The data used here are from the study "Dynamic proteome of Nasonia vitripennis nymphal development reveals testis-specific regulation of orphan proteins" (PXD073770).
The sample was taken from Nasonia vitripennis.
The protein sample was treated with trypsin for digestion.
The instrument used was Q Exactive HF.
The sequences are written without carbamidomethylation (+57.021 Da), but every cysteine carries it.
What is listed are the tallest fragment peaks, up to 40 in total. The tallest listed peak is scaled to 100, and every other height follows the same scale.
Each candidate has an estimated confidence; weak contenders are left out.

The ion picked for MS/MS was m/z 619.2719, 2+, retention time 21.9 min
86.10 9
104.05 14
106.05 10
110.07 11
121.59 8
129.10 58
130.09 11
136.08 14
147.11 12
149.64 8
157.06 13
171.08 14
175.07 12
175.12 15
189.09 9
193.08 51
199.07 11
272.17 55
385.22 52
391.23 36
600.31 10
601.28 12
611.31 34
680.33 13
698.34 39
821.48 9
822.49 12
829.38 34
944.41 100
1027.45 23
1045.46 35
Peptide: RVEPESMDTSS
Match probability: 99%
Modified residues: none
Molecular formula: C48H80N14O22S
Matched intensity: 59%
Backbone bonds with an ion: 7 of 10
Precursor neutral mass: 1236.529 Da
Residues whose order the peaks leave open: R1-E3, P4-E5
Fragment matches:
- imm(M), 104.05
- y1, 106.05
- int(TS-18), 171.08
- y2-18, 175.07
- int(TS), 189.09
- y2, 193.08
- b3, 385.22
- b5, 611.31
- b6-18, 680.33
- b6, 698.34
- b7, 829.38
- b8, 944.41
- b9-18, 1027.45
- b9, 1045.46